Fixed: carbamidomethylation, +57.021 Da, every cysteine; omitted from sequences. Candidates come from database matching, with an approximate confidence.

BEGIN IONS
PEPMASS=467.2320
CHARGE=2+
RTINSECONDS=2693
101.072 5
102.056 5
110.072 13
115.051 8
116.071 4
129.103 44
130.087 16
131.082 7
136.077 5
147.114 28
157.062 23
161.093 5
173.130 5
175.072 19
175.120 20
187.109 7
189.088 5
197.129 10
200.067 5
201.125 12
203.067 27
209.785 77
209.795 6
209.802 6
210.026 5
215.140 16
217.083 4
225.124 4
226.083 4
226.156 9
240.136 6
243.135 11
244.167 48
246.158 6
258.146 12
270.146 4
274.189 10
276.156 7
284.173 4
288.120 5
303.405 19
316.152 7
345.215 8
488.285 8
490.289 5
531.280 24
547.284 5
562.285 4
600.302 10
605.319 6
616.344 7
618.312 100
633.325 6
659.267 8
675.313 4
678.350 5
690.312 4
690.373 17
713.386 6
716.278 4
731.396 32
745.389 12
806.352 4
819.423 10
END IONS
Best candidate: SDISGETPK
Confidence in the match: high, 99%
Alternatives: none close
Molecular formula: C38H64N10O17 | Calculated mass: 932.4451 Da | Error: +4.7 ppm | Bonds covered: 6 of 8 | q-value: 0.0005 | Precursor neutral mass: 932.449 Da
Assigned peaks:
- 618.312: y6
- 244.167: y2
- 129.103: y1-H2O
- 731.396: y7
- 147.114: y1
- 203.067: b2
- 531.280: y5
- 175.072: a2
- 130.087: y1-NH3
- 258.146: internal-ISG
- 600.302: y6-H2O
- 226.156: y2-H2O
- 345.215: y3
- 316.152: b3
- 240.136: internal-ISG-H2O
- 713.386: y7-H2O
- 288.120: internal-GET
- 102.056: immonium E

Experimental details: Taxon: Drosophila melanogaster. Larvae grown on holidic food with light or isotope-labelled serine; total larval proteins reduced, alkylated, trypsin-digested, desalted on C18; LC-MS/MS on Q Exactive HF. Proteins were proteolysed with trypsin. Ions fragmented via HCD.